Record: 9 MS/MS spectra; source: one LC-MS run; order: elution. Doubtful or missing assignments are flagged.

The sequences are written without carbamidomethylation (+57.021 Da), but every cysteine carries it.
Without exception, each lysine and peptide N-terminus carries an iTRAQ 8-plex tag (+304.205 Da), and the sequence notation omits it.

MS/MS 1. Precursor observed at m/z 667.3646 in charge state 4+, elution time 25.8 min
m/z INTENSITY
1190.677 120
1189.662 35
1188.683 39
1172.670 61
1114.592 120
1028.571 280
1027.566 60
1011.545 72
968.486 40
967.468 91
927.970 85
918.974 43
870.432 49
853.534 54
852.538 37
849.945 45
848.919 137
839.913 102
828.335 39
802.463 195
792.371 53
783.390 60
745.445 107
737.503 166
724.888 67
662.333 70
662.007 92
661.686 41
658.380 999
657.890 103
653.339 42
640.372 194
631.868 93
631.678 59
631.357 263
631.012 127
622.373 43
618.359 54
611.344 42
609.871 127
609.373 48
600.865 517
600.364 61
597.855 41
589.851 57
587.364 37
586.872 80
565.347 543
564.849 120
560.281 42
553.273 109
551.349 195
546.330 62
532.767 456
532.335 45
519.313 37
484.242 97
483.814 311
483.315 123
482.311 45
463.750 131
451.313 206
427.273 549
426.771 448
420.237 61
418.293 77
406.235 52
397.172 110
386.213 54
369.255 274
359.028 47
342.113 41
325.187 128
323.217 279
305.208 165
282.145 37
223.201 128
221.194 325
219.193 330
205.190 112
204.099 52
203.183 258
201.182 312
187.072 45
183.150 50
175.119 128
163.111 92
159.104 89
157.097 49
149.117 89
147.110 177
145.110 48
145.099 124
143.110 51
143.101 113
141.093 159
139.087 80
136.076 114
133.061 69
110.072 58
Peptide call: KPQESTPINPPSNGCK (possible)
Fragment annotation: 305.208 -> whole tag, 369.255 -> b1++, 451.313 -> y1, 546.330 -> b4++, 589.851 -> b5++, 611.344 -> y2, 631.357 -> b6-H2O++, 631.868 -> b6-NH3++, 640.372 -> b6++, 737.503 -> b1, 745.445 -> b8++, 802.463 -> b9++, 1028.571 -> b14++

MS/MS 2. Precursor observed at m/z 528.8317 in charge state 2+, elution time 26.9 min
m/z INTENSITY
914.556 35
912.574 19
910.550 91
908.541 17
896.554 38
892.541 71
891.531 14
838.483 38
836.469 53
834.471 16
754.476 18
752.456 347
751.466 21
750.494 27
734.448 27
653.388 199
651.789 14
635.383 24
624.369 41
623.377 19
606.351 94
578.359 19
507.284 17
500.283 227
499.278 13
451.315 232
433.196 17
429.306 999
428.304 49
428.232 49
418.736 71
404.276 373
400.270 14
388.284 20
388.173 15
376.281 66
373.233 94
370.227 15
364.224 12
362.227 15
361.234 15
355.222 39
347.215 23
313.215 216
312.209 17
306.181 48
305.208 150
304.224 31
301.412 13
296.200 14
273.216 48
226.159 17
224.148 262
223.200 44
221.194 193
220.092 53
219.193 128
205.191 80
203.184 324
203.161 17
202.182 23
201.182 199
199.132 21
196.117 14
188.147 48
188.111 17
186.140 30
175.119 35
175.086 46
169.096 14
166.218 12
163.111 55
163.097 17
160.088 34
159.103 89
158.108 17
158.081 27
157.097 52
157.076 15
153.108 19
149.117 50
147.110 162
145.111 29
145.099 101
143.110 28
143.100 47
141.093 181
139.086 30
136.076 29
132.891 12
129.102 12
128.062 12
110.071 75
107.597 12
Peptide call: unassigned

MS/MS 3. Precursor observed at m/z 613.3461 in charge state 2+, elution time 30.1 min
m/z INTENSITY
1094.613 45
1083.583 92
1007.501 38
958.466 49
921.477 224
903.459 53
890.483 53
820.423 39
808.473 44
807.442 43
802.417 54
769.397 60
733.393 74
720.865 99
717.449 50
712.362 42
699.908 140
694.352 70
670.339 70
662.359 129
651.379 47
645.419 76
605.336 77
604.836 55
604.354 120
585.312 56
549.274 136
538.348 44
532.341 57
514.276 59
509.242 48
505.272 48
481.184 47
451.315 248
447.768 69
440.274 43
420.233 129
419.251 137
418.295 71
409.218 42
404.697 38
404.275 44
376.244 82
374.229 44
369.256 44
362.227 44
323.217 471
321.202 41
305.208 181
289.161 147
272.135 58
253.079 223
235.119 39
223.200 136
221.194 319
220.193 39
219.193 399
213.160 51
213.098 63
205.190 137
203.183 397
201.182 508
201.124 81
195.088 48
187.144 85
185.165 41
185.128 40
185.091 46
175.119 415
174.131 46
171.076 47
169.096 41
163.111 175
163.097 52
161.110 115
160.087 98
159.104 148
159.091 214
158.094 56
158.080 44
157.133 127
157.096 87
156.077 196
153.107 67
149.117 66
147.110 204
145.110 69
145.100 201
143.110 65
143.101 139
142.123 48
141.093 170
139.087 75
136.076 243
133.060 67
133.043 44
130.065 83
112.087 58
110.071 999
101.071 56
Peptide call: NILYENR (likely)
Fragment annotation: 112.087 -> R-NH3 immonium, 136.076 -> Y immonium, 158.094 -> y1-NH3, 175.119 -> y1, 272.135 -> y2-NH3, 289.161 -> y2, 419.251 -> b1, 532.341 -> b2, 604.836 -> p-NH3++, 605.336 -> p-NH3++ isotope, 645.419 -> b3, 694.352 -> y5, 807.442 -> y6, 808.473 -> b4

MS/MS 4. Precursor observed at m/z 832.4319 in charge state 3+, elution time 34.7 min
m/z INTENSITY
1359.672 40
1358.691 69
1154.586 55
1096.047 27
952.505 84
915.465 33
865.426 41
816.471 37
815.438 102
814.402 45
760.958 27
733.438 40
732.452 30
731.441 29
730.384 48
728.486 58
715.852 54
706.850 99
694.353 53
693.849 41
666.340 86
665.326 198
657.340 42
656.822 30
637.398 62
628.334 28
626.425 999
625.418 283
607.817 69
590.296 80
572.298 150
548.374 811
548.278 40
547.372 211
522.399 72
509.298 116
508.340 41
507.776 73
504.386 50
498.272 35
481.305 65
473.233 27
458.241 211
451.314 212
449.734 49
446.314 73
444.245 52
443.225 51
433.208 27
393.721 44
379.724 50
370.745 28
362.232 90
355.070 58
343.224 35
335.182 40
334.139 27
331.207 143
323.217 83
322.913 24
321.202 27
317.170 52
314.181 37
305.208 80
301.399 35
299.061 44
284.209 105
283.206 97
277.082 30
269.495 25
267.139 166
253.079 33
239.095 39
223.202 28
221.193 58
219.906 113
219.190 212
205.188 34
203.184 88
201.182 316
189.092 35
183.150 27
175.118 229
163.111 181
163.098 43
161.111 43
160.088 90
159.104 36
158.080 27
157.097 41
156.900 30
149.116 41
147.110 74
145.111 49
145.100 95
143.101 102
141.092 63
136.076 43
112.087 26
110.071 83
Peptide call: RMGHEVEADTLGEEWK (confident)
Theoretical neutral mass: 2494.2736 Da; Explained intensity: 17%
Fragment annotation: 110.071 -> H immonium, 112.087 -> R-NH3 immonium, 393.721 -> b4++, 449.734 -> b5-NH3++, 451.314 -> y1, 458.241 -> b5++, 507.776 -> b6++, 572.298 -> b7++, 607.817 -> b8++, 637.398 -> y2, 656.822 -> b9-NH3++, 665.326 -> b9++, 706.850 -> b10-H2O++, 715.852 -> b10++, 865.426 -> b13++, 952.505 -> y5

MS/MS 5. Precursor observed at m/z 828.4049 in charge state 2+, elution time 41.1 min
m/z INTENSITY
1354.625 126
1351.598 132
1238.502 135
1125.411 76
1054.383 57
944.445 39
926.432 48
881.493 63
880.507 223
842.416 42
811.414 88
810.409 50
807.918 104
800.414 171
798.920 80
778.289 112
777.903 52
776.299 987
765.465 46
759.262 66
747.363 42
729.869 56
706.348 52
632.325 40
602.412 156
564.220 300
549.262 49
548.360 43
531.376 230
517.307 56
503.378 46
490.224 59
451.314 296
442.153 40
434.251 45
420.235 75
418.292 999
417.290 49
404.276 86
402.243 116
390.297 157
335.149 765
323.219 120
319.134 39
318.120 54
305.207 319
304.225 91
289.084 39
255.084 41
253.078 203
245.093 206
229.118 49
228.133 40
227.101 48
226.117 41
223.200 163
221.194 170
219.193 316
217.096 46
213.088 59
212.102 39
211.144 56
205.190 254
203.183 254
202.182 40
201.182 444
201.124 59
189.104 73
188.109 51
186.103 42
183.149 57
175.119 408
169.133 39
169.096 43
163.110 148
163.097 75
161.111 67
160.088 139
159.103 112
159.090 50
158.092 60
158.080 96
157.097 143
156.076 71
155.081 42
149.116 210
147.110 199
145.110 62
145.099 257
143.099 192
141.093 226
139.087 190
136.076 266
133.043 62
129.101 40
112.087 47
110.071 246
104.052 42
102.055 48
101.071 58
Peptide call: LLAYDPDNDCR (probable)
Theoretical neutral mass: 1654.7928 Da; Explained intensity: 38%
Fragment annotation: 112.087 -> R-NH3 immonium, 133.043 -> C(cam) immonium, 136.076 -> Y immonium, 158.092 -> y1-NH3, 175.119 -> y1, 318.120 -> y2-NH3, 335.149 -> y2, 390.297 -> a1, 418.292 -> b1, 442.153 -> DPDN internal, 503.378 -> a2, 531.376 -> b2, 564.220 -> y4, 602.412 -> b3, 759.262 -> y6-NH3, 765.465 -> b4, 776.299 -> y6, 880.507 -> b5, 1054.383 -> y8, 1125.411 -> y9, 1238.502 -> y10

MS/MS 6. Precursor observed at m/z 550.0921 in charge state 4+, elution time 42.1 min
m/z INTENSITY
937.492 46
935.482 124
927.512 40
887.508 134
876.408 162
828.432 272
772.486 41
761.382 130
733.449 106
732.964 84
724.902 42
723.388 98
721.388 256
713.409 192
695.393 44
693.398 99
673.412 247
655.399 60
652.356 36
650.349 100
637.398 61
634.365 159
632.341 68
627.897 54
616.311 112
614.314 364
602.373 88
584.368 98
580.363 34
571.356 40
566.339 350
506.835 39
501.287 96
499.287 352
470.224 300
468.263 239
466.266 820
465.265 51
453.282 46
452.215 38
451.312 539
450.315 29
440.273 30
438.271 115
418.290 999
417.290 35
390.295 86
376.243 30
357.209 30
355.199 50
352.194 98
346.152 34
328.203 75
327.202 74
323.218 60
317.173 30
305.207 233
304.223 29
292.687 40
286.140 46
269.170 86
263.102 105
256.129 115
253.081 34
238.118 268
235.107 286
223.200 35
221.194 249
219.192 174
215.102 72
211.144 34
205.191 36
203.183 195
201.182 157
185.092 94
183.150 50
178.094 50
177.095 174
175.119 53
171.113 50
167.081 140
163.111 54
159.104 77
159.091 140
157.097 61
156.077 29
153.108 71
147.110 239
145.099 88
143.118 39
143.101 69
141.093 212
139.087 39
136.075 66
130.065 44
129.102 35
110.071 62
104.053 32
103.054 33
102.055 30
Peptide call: ISEVPLLEKEK (probable)
Theoretical neutral mass: 2196.3497 Da; Explained intensity: 18%
Fragment annotation: 102.055 -> E immonium, 390.295 -> a1, 418.290 -> b1, 451.312 -> y1, 506.835 -> y3++, 571.356 -> y4++, 580.363 -> y2, 627.897 -> y5++, 634.365 -> b3, 732.964 -> y7++, 733.449 -> b4

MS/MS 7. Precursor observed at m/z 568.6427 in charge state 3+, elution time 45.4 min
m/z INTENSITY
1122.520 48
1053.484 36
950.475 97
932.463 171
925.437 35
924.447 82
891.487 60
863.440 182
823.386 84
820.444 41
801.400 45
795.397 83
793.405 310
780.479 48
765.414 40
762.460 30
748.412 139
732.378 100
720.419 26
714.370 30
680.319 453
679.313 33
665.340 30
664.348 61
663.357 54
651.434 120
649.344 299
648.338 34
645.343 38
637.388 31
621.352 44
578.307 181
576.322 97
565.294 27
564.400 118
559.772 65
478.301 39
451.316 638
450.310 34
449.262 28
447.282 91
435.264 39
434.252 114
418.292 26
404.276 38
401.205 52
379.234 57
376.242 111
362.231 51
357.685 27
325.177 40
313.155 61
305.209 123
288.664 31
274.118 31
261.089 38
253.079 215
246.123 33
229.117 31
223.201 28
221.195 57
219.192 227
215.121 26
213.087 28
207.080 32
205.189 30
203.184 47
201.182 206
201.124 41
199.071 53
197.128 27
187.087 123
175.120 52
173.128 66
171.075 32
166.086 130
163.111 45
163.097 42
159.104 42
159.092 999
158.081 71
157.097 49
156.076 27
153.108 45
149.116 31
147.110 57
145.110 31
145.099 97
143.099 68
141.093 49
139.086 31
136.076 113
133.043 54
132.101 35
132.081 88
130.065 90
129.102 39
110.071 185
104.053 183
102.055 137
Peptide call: EMDLMESIK (confident)
Theoretical neutral mass: 1702.9095 Da; Explained intensity: 27%
Fragment annotation: 102.055 -> E immonium, 104.053 -> M immonium, 305.209 -> whole tag, 434.252 -> b1, 451.316 -> y1, 564.400 -> y2, 565.294 -> b2, 651.434 -> y3, 680.319 -> b3, 762.460 -> y4-H2O, 765.414 -> a4, 780.479 -> y4, 793.405 -> b4, 924.447 -> b5, 1053.484 -> b6

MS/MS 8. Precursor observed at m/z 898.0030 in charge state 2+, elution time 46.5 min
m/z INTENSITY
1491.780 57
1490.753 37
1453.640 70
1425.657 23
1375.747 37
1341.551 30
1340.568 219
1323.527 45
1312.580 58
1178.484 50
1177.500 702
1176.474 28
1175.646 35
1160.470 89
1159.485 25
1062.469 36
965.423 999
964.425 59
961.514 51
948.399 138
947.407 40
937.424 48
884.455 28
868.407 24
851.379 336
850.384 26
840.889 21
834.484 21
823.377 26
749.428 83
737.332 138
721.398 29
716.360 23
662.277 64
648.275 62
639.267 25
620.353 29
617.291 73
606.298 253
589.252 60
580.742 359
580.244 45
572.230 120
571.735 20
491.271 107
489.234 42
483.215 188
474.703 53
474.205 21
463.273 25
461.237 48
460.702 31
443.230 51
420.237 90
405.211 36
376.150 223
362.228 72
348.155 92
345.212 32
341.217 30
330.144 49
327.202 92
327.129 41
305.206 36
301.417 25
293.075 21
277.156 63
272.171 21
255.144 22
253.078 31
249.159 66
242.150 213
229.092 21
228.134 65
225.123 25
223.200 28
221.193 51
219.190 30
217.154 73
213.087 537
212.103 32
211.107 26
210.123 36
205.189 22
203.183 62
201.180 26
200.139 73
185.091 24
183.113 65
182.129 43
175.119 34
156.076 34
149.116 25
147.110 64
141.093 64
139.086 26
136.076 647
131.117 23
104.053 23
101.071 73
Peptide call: no peptide assigned

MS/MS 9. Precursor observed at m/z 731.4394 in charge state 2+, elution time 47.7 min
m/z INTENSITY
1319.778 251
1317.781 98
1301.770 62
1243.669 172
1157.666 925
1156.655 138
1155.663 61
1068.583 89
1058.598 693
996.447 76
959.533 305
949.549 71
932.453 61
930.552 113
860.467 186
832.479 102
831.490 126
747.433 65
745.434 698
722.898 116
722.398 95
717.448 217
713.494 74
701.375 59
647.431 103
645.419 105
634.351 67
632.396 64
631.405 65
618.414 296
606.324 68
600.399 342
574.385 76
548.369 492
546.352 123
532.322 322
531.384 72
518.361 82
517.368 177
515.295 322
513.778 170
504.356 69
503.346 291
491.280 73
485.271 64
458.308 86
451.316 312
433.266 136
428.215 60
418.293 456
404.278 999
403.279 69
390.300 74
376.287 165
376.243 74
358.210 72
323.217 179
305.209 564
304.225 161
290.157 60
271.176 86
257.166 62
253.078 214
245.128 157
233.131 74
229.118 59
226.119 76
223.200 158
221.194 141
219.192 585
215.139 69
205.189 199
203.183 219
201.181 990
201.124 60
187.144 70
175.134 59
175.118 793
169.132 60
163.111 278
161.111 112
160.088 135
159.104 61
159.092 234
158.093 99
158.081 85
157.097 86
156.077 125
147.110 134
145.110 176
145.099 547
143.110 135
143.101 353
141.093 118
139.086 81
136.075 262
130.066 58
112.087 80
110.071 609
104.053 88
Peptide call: VVVDNVPFIR (probable)
Theoretical neutral mass: 1460.8658 Da; Explained intensity: 34%
Fragment annotation: 112.087 -> R-NH3 immonium, 158.093 -> y1-NH3, 175.118 -> y1, 271.176 -> y2-NH3, 358.210 -> PFI internal, 376.287 -> a1, 404.278 -> b1, 428.215 -> VVDN internal, 503.346 -> b2, 515.295 -> y4-NH3, 532.322 -> y4, 717.448 -> b4, 745.434 -> y6, 831.490 -> b5, 860.467 -> y7, 930.552 -> b6, 959.533 -> y8, 1058.598 -> y9, 1156.655 -> b8-H2O, 1157.666 -> b8-NH3

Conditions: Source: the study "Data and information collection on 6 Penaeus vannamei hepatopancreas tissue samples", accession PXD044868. This sample is of Penaeus vannamei origin. The sample: material: hepatopancreas; treatment: white spot syndrome virus infection; time: 12 h post infection. The protein sample was treated with trypsin for digestion. What were the spectra measured on? Q Exactive HF.